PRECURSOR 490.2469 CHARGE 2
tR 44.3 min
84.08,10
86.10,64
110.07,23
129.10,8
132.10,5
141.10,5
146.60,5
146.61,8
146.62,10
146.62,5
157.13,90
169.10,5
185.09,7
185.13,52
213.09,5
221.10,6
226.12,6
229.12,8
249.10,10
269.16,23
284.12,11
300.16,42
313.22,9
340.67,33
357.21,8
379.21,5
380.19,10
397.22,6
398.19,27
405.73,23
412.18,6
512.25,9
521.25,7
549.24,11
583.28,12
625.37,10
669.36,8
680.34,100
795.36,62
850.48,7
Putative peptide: ALDPADQHL, probability 99%
Mods: none
Formula: C42H66N12O15
Share of listed intensity explained: 80%
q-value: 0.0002
Protein: COX assembly mitochondrial protein homolog (CMC1, Q7Z7K0)
Location: 2-10
Neutral mass: 978.479 Da
Stretches of unproven order: A1-L2, P4-A5
Labelled peaks:
* 86.10 = imm(L/I)
* 110.07 = imm(H)
* 132.10 = y1+
* 141.10 = int(PA-CO)
* 157.13 = a2+
* 169.10 = int(PA)
* 185.09 = int(DP-CO)
* 185.13 = b2+
* 213.09 = int(DP)
* 229.12 = int(LD)
* 269.16 = y2+
* 284.12 = int(DPA)
* 300.16 = b3+
* 340.67 = y6++
* 379.21 = y3-H2O+
* 380.19 = y3-NH3+
* 397.22 = y3+
* 398.19 = y7++
* 412.18 = int(PADQ)
* 512.25 = y4+
* 549.24 = int(PADQH)
* 680.34 = y6+
* 795.36 = y7+

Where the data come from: This sample is of Homo sapiens origin. Recorded for this sample: run type: fraction series; strain: SK-N-MC expressing HLA-A*02:01; material: cells; health: Ewing sarcoma; treatment: interferon gamma; dose: 100 IU/mL; time: 24 h; extract: HLA class I peptides (bb7.2 immunoprecipitation); fraction: 4. Note that the peptides were measured with no protease digestion. Which instrument and fragmentation? Orbitrap Fusion and HCD.